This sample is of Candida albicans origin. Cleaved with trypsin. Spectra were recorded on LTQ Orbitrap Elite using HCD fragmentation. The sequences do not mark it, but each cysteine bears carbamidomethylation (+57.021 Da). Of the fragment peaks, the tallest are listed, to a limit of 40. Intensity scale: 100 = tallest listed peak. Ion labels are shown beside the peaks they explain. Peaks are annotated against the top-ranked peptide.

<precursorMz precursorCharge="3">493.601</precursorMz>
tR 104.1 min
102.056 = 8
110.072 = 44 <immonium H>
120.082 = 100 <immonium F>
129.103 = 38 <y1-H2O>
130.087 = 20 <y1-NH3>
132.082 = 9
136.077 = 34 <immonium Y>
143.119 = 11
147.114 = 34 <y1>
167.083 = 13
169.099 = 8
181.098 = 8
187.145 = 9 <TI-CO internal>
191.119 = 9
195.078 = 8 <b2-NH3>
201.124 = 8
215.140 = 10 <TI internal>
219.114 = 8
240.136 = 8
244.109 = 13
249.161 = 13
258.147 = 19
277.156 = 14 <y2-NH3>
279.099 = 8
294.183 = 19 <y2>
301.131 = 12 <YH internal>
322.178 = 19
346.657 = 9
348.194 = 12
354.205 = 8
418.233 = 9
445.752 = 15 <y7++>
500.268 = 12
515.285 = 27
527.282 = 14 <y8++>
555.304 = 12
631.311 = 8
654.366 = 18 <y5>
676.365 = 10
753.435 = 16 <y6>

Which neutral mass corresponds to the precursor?
Multiplying (m/z − 1.00728) by 3 gives a neutral mass of 1477.781 Da.

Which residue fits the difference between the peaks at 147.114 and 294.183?
Gap: 147.069 | Match: phenylalanine (F) | Residue mass: 147.068

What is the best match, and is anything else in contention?
NPTIYHVVNFFK - firm, 99%